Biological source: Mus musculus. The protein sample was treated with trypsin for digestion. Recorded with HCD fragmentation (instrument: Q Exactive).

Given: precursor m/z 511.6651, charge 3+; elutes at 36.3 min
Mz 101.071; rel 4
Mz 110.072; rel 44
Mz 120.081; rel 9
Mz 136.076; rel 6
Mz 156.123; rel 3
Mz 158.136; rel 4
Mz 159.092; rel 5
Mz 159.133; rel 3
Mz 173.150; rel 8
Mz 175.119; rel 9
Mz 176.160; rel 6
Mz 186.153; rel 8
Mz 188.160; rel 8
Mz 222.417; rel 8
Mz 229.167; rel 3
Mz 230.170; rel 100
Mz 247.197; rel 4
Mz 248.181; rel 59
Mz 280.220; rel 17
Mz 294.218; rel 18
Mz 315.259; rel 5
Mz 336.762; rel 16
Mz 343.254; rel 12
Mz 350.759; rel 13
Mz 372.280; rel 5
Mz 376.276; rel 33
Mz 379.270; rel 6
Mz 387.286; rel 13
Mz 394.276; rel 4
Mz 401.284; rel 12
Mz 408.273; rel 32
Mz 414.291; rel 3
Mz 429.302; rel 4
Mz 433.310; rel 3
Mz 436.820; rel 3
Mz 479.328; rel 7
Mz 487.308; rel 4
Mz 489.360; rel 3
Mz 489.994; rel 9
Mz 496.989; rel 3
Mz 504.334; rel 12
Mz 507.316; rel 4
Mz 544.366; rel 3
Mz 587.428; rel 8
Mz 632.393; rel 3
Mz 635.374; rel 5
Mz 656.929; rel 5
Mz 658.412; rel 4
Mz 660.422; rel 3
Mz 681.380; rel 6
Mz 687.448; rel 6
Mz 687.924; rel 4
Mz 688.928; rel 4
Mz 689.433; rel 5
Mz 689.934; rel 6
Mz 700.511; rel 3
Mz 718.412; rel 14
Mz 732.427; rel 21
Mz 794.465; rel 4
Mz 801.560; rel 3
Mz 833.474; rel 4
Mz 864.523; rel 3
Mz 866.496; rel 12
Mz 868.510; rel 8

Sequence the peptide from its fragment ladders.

The 3+ precursor at m/z 511.6651 corresponds to a neutral mass of 1531.973 Da.

From the C-terminus, the y series, with water plus one proton (19.018) as its origin:
y1 376.276: +357.258 = K(+229.16)
y2 504.334: +128.058 = Q
y3 635.374: +131.040 = M
y4 732.427: +97.053 = P
y5 833.474: +101.047 = T
MH+ exceeds the last y ion by 699.51, corresponding to a gap consistent with K(+229.16) + L/I, after taking off the terminal +229.16

b ladder as read from the N-terminus, with a proton (1.007) as the base:
b1 587.428: +586.421 = K(+229.16) with the terminal +229.16
b2 700.511: +113.083 = L/I
b3 801.560: +101.049 = T

Spectrum assigned to [TMT6plex]-K[TMT6plex]LTPMQK[TMT6plex] (calc. 1531.973 Da). The steps do not tell L from I, so the letters chosen there are not shown by the ladders.

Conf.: 0.99
Fragment annotation: {"intact tag": 230.170, "y1": 376.276, "y4": 732.427, "b1++": 294.218, "b2++": 350.759, "b3++": 401.284, "y2": 504.334, "b1": 587.428, "y3": 635.374, "y2-NH3": 487.308, "y5": 833.474, "Imm-Q": 101.071, "b3": 801.560, "b2": 700.511}